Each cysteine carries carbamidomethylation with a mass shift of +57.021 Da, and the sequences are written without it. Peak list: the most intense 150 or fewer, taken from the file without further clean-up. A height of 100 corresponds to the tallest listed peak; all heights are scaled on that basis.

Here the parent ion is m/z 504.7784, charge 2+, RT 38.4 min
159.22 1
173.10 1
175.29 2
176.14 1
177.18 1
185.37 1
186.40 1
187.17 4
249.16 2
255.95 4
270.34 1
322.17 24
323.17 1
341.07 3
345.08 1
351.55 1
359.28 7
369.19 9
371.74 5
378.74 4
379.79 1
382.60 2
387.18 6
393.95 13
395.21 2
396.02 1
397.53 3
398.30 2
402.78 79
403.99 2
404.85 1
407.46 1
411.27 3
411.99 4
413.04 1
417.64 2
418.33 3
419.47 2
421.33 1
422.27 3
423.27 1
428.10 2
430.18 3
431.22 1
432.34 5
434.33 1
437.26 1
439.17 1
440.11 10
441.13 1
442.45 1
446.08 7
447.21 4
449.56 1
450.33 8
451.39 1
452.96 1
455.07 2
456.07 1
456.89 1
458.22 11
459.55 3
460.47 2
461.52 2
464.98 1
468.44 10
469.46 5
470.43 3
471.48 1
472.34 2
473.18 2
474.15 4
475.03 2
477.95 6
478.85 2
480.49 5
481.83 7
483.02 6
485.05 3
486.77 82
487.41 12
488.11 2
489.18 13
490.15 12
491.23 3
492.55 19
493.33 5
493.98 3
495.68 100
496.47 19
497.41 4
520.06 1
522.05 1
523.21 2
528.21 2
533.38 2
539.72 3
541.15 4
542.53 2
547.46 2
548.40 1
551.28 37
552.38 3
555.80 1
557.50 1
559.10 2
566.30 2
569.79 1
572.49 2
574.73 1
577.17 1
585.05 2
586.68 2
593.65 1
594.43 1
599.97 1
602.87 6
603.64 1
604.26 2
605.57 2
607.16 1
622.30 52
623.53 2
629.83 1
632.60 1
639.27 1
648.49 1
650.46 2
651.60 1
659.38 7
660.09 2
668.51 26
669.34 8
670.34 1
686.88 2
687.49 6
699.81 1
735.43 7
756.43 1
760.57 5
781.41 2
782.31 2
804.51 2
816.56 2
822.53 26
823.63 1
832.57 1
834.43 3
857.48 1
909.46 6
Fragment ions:
322.17	y2 +FR
450.33	y3 +Q
551.28	y4 +T
622.30	y5 +A
735.43	y6 +I
822.53	y7 +S
909.46	y8 +S
187.17	b2 +VS
387.18	b4 +SI
458.22	b5 +A
687.49	b7 +TQ
834.43	b8 +F
402.78	y7-H2O++
369.19	b4-H2O
659.38	a7
495.68	precursor-H2O++
451.39	y3 M+1
552.38	y4 M+1
823.63	y7 M+1
Best hit: VSSIATQFR
Est. probability: 0.99
Runners-up: n/a
PTMs: none
Elemental formula: C44H73N13O14
Theoretical neutral mass: 1007.5400 Da
Intensity explained: 45%
Protein: tRNA (guanine(37)-N(1))-methyltransferase (TRM5, P38793)
Residues: 218-226
Observed mass: 1007.542 Da
Order not shown by the fragments: none

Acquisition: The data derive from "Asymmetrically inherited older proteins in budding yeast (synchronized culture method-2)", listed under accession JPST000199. Taxon: Saccharomyces cerevisiae. The study seeks yeast proteins whose older copies are preferentially retained by mother cells at division, which may contribute to replicative aging. Virgin G1 cells were grown through one synchronized cycle while newly synthesized proteins were labelled with stable-isotope amino acids; mother and daughter cells were then separated and their proteomes analysed in three datasets, each fractionated. Sample details: run type: fraction series; material: mother cells; time: one synchronized cell cycle from virgin G1 cells; fraction: 24. Proteolytic enzyme: trypsin. Instrument = LTQ Orbitrap. MS2 resolution: low (0.5 m/z tolerance).